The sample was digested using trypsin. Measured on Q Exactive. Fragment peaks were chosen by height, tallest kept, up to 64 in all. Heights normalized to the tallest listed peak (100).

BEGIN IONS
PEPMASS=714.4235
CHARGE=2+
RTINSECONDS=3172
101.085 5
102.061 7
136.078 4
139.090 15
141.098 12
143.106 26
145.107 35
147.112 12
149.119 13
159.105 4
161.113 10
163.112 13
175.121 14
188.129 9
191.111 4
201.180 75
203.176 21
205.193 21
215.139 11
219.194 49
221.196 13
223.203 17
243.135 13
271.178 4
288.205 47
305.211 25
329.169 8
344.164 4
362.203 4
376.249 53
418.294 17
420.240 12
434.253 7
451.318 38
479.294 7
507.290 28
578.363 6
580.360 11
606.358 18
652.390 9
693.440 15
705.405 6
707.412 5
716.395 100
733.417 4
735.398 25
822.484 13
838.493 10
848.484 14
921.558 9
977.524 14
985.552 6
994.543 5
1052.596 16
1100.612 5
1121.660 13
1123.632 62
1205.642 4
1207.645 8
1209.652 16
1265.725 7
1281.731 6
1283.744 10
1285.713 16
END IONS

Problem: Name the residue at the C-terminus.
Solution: K = lysine.

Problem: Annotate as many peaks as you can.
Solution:
intact tag 305.211
b1 376.249
y1 451.318
a2 479.294
b2 507.290
a3 578.363
y2 580.360
b3 606.358
y3 693.440
b4 735.398
y4 822.484
b5 848.484
y5 921.558
b6 977.524
y6 1052.596

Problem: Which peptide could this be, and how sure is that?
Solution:
1. (itraq8)-AMVELEK(itraq8) [0.99]